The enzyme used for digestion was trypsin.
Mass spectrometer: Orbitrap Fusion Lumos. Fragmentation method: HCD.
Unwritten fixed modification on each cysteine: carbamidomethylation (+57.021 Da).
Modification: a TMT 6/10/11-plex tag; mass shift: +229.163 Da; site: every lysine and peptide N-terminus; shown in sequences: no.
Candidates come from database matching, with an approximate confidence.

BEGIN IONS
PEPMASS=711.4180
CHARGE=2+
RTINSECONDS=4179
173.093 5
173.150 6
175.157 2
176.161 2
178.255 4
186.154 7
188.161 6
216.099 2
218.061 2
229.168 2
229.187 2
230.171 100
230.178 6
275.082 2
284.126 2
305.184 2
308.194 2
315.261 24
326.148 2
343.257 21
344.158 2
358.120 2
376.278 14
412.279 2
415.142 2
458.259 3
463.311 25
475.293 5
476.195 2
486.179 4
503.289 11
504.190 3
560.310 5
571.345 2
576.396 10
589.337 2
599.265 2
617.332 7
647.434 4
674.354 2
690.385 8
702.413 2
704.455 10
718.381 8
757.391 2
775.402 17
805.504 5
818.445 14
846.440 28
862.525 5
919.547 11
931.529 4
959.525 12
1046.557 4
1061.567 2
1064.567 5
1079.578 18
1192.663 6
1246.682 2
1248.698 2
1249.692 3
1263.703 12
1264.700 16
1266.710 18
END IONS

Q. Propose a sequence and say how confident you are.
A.
1. ICGGTGAISK [99%]

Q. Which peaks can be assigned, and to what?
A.
376.28 y1
463.31 y2
576.40 y3
647.43 y4
704.46 y5
805.50 y6
862.53 y7
919.55 y8
1079.58 y9
343.26 b1
503.29 b2
560.31 b3
617.33 b4
718.38 b5
775.40 b6
846.44 b7
959.53 b8
1046.56 b9
1061.57 y9-H2O
757.39 b6-H2O
315.26 a1
475.29 a2
589.34 a4
690.39 a5
818.45 a7
931.53 a8
702.41 precursor-H2O²⁺
216.10 int GGT
218.06 int CG
275.08 int CGG
230.17 cleaved tag

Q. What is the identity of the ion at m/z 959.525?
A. You are looking at b8 at m/z 959.525, which corresponds to the first 8 residues (ICGGTGAI), charge 1+.